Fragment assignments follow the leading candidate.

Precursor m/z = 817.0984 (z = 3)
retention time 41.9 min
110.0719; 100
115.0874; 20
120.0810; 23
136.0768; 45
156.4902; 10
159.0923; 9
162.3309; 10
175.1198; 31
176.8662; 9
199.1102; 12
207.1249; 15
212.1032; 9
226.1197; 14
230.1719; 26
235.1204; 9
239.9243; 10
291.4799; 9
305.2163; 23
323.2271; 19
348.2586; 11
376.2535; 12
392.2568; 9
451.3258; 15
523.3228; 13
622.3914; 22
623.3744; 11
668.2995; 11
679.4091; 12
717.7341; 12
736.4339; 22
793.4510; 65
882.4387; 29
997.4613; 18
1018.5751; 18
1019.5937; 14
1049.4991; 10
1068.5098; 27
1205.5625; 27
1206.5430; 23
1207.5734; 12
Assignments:
y1 175.1198
y6 668.2995
y8 882.4387
y9 997.4613
y10 1068.5098
y11 1205.5625
b1 376.2535
b2 523.3228
b3 622.3914
b4 679.4091
b5 736.4339
b6 793.4510
b8 1018.5751
a1 348.2586
internal-GGP 212.1032
internal-PQ 226.1197
Imm-H 110.0719
Imm-F 120.0810
Imm-Y 136.0768
intact tag 305.2163
Assignment: (+304.21)-AFVGGGPQLLHADTIYSGADR 99%
Modifications: a TMTpro tag on the N-terminus
Chemical formula: C103[13C]7H170N28[15N]2O33
Calculated mass: 2448.2722 Da
Bonds covered: 13 of 20
From protein: B9 domain-containing protein 2 (B9d2, Q3UK10)
Neutral mass: 2448.273 Da

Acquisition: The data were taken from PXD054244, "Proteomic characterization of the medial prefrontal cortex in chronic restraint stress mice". Sample from Mus musculus. Sample details: material: medial prefrontal cortex. Proteolytic enzyme: trypsin. The data come from Orbitrap Fusion Lumos.